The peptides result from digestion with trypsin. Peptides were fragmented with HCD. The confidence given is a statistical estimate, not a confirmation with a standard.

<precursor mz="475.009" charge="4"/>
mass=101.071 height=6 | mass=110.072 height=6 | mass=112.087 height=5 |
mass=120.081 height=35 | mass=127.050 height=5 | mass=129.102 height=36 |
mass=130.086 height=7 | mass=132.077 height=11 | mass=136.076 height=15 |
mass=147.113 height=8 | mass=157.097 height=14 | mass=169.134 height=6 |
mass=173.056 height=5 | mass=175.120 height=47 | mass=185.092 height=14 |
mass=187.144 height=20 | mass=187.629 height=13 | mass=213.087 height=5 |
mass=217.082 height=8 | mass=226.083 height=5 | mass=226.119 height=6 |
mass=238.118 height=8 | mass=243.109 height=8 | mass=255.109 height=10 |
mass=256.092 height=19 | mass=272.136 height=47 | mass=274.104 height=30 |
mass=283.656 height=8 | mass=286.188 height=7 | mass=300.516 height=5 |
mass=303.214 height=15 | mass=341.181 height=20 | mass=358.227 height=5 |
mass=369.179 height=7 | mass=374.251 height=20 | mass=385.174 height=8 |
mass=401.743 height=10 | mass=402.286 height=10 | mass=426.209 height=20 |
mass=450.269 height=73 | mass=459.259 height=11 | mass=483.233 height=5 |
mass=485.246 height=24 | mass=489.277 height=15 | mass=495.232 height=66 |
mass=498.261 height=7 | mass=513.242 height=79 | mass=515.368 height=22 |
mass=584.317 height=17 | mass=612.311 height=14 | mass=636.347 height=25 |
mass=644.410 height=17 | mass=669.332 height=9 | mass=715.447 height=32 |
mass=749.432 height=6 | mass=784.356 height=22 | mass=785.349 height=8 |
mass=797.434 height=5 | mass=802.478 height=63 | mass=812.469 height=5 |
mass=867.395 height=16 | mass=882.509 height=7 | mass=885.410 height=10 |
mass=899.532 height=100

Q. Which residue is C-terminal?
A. Arginine (R).

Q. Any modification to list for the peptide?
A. None.

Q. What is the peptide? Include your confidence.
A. RDPGSVGDTIPSAELVKR
Confidence: 99%

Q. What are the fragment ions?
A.
112.087: imm(R-NH3)
129.102: VG-CO internal
157.097: VG internal
173.056: GD internal
175.120: y1
185.092: PS internal
213.087: DP internal
217.082: DT internal
255.109: b2-NH3
256.092: GDT-H2O internal
272.136: b2
274.104: GDT internal
286.188: y2-NH3
300.516: y8 3+
303.214: y2
341.181: PGSV internal
358.227: y6 2+
385.174: PSAE internal
401.743: y7 2+
402.286: y3
426.209: b4
450.269: y8 2+
485.246: a5
495.232: b5-H2O
513.242: b5
515.368: y4
584.317: a6
612.311: b6
644.410: y5
669.332: b7
715.447: y6
784.356: b8
802.478: y7
867.395: b9-H2O
882.509: y8-NH3
885.410: b9
899.532: y8

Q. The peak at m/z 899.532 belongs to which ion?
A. The m/z 899.532 peak is y8, meaning the last 8 residues (PSAELVKR), charge 1+.